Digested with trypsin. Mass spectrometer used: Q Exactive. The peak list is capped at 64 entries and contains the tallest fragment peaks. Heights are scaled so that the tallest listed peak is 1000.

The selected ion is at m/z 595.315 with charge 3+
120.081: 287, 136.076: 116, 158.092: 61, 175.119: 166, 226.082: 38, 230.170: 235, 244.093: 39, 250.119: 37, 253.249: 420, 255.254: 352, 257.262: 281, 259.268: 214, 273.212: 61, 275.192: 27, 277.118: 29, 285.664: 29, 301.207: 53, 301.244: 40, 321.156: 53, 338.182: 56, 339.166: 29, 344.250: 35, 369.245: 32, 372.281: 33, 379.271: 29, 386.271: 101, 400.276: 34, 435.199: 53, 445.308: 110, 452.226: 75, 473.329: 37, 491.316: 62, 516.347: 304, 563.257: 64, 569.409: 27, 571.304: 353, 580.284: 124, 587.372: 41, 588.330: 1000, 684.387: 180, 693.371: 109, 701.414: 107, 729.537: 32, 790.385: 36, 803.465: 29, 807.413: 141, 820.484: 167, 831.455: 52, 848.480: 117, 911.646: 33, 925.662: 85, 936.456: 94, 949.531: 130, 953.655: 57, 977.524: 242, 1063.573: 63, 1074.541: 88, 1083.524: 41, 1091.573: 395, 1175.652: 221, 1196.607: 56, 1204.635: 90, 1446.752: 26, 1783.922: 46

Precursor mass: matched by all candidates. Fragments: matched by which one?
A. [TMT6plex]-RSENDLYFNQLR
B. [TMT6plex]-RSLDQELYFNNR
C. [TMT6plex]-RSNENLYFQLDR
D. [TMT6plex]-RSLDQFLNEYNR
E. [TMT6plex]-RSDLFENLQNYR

Answer: E
Matches (b and y ions) = 2 for A, 4 for B, 2 for C, 5 for D and 16 for E.

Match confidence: almost certain
Assigned peaks: 120.081 immonium F, 136.076 immonium Y, 158.092 y1-NH3, 175.119 y1, 226.082 internal-EN-H2O, 230.170 tag ion, 244.093 internal-EN, 277.118 internal-FE, 285.664 b3-H2O++, 321.156 y2-NH3, 338.182 y2, 386.271 b1, 435.199 y3-NH3, 445.308 a2, 452.226 y3, 563.257 y4-NH3, 571.304 b3-NH3, 580.284 y4, 588.330 b3, 684.387 b4-NH3, 693.371 y5, 701.414 b4, 790.385 y6-NH3, 807.413 y6, 820.484 a5, 831.455 b5-NH3, 848.480 b5, 936.456 y7, 949.531 a6, 977.524 b6, 1063.573 a7, 1074.541 b7-NH3, 1083.524 y8, 1091.573 b7, 1196.607 y9, 1446.752 b10, 1783.922 parent